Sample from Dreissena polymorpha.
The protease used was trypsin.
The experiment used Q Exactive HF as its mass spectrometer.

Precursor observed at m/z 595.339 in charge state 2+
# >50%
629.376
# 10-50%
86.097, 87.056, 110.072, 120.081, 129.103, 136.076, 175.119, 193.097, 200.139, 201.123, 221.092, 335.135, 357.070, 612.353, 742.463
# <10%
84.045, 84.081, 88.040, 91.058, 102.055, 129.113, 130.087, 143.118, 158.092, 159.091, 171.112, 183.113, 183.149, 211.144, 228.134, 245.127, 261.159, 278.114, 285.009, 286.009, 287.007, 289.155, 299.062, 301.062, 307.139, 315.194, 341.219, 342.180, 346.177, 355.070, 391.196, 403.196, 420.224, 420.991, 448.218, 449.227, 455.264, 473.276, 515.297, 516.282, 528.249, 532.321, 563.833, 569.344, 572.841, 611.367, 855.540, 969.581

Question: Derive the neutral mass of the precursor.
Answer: Neutral mass: 1188.663 Da; formula: (m/z − 1.00728) × 2.

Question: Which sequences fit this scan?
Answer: GYNLLPPFIR, 0.99

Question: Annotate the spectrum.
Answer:
imm L/I: 86.10
imm N: 87.06
imm F: 120.08
imm R: 129.11
imm Y: 136.08
y1-NH3: 158.09
y1: 175.12
int(LP-CO): 183.15
a2: 193.10
int(NL-CO): 200.14
int(LP): 211.14
b2: 221.09
int(NL): 228.13
int(PF): 245.13
int(FI): 261.16
int(YN): 278.11
a3: 307.14
y5^2: 315.19
b3: 335.14
int(NLL): 341.22
int(PPF): 342.18
int(YNL): 391.20
a4: 420.22
b4: 448.22
int(LPPF): 455.26
y4-NH3: 515.30
y4: 532.32
y5-NH3: 612.35
y5: 629.38
y6: 742.46
y7: 855.54
y8: 969.58

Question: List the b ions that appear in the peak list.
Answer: b2, b3 and b4.

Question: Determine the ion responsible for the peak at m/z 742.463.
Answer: What appears at m/z 742.463 is y6, namely the last 6 residues (LPPFIR), charge 1+.